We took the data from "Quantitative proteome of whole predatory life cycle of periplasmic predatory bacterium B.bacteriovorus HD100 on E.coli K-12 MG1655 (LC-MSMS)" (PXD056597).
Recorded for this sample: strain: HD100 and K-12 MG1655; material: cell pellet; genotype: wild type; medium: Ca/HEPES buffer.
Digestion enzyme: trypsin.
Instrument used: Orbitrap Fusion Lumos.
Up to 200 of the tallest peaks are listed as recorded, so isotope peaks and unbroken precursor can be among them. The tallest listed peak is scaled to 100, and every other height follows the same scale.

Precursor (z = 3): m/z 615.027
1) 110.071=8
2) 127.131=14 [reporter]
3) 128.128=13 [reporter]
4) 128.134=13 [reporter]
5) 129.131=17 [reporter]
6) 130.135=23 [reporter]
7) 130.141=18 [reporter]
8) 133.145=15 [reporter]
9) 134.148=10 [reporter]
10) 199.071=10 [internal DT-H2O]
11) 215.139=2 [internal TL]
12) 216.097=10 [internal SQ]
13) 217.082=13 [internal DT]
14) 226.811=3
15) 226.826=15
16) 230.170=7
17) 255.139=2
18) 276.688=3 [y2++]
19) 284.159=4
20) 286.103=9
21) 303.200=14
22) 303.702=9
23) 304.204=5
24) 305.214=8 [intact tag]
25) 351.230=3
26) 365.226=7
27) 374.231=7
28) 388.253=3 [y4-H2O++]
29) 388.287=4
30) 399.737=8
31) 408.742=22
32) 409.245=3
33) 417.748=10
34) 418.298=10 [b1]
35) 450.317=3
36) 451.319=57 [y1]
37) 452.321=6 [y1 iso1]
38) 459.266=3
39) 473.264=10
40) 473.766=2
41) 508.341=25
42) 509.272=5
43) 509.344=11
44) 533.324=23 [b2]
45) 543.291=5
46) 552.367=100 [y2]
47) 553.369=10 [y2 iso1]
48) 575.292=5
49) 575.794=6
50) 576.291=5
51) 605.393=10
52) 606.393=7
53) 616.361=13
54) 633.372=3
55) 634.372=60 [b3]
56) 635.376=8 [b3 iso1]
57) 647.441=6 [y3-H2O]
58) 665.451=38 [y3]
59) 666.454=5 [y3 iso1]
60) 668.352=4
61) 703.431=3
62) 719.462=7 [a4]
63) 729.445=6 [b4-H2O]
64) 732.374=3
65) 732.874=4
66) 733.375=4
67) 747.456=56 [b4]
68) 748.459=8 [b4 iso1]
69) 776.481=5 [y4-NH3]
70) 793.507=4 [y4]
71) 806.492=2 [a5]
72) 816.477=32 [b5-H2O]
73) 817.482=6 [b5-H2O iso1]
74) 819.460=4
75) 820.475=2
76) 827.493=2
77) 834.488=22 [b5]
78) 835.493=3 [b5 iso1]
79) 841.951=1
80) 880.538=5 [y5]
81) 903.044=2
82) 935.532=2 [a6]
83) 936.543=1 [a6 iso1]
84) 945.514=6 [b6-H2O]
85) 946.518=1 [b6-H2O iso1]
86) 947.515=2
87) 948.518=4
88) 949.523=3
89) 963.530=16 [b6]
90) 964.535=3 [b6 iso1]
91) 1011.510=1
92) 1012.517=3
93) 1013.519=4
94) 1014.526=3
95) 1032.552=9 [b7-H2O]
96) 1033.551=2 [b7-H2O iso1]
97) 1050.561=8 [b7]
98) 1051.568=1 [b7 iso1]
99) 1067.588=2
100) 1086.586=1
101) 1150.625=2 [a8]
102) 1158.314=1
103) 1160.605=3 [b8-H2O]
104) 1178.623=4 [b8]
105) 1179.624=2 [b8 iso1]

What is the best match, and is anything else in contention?
[TMTpro]-IDTLSESQLTK[TMTpro], probability 99%

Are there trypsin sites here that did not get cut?
Count: 0.